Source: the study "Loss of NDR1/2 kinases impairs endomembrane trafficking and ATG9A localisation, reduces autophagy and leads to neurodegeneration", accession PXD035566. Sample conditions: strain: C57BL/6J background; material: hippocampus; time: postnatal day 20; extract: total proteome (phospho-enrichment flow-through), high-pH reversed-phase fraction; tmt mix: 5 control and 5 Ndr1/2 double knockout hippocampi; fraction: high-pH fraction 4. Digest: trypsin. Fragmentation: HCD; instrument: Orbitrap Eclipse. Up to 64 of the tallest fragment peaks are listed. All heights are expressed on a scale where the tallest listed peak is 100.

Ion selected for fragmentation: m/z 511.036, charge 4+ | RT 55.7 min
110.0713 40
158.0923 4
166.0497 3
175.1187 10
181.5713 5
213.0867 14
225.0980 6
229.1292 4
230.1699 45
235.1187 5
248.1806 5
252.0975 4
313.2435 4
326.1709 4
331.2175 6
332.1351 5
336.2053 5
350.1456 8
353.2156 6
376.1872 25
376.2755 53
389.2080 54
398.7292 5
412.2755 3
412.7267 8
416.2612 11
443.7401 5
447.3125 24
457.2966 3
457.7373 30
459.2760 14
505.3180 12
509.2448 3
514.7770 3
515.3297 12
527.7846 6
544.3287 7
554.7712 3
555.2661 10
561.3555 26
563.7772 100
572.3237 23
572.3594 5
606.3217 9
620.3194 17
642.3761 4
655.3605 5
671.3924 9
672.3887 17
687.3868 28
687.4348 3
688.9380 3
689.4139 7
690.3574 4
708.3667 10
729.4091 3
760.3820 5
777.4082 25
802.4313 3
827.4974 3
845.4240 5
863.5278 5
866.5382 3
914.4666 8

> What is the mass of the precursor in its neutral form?
In daltons, 2040.115, from (m/z − 1.00728) × 4.

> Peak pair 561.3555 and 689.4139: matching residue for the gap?
Gap 128.0584: glutamine (Q), residue mass 128.0586.

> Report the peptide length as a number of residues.
It has 13 residues.

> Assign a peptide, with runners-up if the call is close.
[+229.1629]-FREDHPDLIQNAK[+229.1629], probability 99%

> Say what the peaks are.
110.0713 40 imm H
158.0923 4 ?
166.0497 3 ?
175.1187 10 ?
181.5713 5 ?
213.0867 14 int. PD
225.0980 6 ?
229.1292 4 ?
230.1699 45 whole tag
235.1187 5 int. HP
248.1806 5 ?
252.0975 4 ?
313.2435 4 ?
326.1709 4 int. PDL
331.2175 6 ?
332.1351 5 ?
336.2053 5 ?
350.1456 8 int. DHP
353.2156 6 ?
376.1872 25 b7^3+
376.2755 53 y1
389.2080 54 b4^2+
398.7292 5 ?
412.2755 3 ?
412.7267 8 ?
416.2612 11 ?
443.7401 5 ?
447.3125 24 y2
457.2966 3 ?
457.7373 30 b5^2+
459.2760 14 ?
505.3180 12 ?
509.2448 3 ?
514.7770 3 ?
515.3297 12 b2-H2O
527.7846 6 ?
544.3287 7 y3-NH3
554.7712 3 b7-H2O^2+
555.2661 10 b7-NH3^2+
561.3555 26 y3
563.7772 100 b7^2+
572.3237 23 ?
572.3594 5 ?
606.3217 9 ?
620.3194 17 b8^2+
642.3761 4 ?
655.3605 5 ?
671.3924 9 ?
672.3887 17 y4-NH3
687.3868 28 ?
687.4348 3 ?
688.9380 3 ?
689.4139 7 y4
690.3574 4 ?
708.3667 10 ?
729.4091 3 ?
760.3820 5 b4-NH3
777.4082 25 b4
802.4313 3 ?
827.4974 3 ?
845.4240 5 ?
863.5278 5 ?
866.5382 3 ?
914.4666 8 b5

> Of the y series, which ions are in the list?
y1, y2, y3 and y4.

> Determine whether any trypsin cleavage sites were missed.
Missed sites: 1, after R2.